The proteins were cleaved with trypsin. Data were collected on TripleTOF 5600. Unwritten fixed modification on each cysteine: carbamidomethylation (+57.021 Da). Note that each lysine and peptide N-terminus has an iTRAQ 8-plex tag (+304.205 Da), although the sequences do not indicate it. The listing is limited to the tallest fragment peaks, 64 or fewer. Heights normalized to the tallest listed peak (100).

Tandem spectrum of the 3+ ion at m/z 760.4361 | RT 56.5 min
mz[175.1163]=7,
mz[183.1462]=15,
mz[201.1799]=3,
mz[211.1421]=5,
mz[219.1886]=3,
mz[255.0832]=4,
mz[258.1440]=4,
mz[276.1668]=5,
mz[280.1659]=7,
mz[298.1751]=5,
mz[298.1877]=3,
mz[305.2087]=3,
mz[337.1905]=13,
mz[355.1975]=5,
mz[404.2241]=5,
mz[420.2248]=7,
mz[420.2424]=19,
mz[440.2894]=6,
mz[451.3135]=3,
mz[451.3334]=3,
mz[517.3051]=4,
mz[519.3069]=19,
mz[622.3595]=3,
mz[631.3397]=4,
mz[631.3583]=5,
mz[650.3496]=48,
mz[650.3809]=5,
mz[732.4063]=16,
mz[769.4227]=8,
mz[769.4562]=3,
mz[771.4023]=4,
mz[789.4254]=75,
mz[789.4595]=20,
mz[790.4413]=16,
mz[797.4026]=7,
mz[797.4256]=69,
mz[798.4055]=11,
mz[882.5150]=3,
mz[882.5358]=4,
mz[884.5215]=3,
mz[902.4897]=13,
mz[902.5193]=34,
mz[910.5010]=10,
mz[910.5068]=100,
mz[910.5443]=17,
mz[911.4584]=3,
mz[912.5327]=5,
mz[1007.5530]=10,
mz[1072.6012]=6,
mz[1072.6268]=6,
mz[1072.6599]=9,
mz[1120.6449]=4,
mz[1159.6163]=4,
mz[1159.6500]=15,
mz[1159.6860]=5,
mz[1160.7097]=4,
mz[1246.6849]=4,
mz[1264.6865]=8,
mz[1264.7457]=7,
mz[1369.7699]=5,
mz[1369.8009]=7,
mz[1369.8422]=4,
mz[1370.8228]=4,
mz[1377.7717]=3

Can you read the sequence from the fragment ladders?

For the precursor at m/z 760.4361 in charge state 3+, the neutral mass is 2278.286 Da.

Series: y; read from: C-terminus; start: water plus a proton (19.018):
y1 175.1163: +156.0985 = R
y2 276.1668: +101.0505 = T
y3 404.2241: +128.0573 = Q
y4 517.3051: +113.0810 = L/I
y5 631.3583: +114.0532 = N
y6 732.4063: +101.0480 = T
y7 789.4254: +57.0191 = G
y8 902.5193: +113.0939 = L/I
y? 1159.6500: +257.1307 = a gap that fits A + W, or R + T (order open)
y? 1369.7699: +210.1199 = a gap that fits L/I + P (order open)
Last y -> MH+ (whole peptide): 909.52 = residues left unassigned

We read the b series from the N-terminus, starting from a proton (1.007):
b1 420.2424: +419.2351 = D with the terminal +304.21
b2 519.3069: +99.0645 = V
b3 650.3496: +131.0427 = M
b4 797.4256: +147.0760 = F
b5 910.5010: +113.0754 = L/I
b6 1007.5530: +97.0520 = P
b7 1120.6449: +113.0919 = L/I
b9 1264.6865: +144.0416 = a gap that fits G + S (order open)
b10 1377.7717: +113.0852 = L/I

Sequence with mass gaps: DVMFLPL[gap 144.0416]LLGTNLQTR. Leu and Ile weigh the same, so both are written L.

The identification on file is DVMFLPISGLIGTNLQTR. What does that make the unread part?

SG accounts for the 144.0416 gap (calc. 144.053).
The peptide's calculated mass is 2278.266 Da.

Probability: 99%
Labelled peaks:
175.1163,y1
211.1421,int. LP
258.1440,int. ISG
276.1668,y2
280.1659,int. PIS-H2O
298.1751,int. PIS
355.1975,int. PISG
404.2241,y3
420.2424,b1
517.3051,y4
519.3069,b2
622.3595,a3
631.3583,y5
650.3496,b3
732.4063,y6
769.4227,a4
771.4023,y7-H2O
789.4254,y7
797.4256,b4
902.5193,y8
910.5010,b5
1007.5530,b6
1072.6012,y10
1120.6449,b7
1159.6500,y11
1246.6849,b9-H2O
1264.6865,b9
1369.7699,y13
1377.7717,b10